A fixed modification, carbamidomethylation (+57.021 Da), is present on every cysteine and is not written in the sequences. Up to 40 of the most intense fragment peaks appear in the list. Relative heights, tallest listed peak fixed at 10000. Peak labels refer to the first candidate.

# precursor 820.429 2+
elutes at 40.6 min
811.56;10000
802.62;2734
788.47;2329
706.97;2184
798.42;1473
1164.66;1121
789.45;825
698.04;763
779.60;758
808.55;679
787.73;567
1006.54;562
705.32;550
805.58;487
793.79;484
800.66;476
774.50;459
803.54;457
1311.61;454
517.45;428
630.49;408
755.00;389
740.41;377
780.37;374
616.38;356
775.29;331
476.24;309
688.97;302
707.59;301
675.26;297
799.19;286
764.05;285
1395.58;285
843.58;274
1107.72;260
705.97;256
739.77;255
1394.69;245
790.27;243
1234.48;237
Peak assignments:
  517.45 y5
  630.49 y6 +I
  843.58 y8 +NV
  1006.54 y9 +Y
  1107.72 y10 +T
  1164.66 y11 +G
  1311.61 y12 +M[Oxidation]
  706.97 y13++ +T
  764.05 y14++ +N
  476.24 b4
  616.38 b6-H2O
  1234.48 b11-H2O
  811.56 precursor-H2O++
Proposed sequence: INTM[Oxidation]GTYNVIEAAVK
Conf.: 99%
Not ruled out: -
Mods: oxidation on M4 | Molecular formula: C71H118N18O24S | Intensity explained: 50% | Backbone bonds with an ion: 9 of 14 | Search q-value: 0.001 | From protein: Dehydratase/oxidoreductase (RL1758, Q1MIF7) | Observed mass: 1638.843 Da

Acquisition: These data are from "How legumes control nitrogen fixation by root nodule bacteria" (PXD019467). The biological source of the sample is Rhizobium johnstonii 3841. Digest: trypsin. Fragmentation: CID; instrument: LTQ Orbitrap. Expect fragment mass errors of up to 0.5 m/z.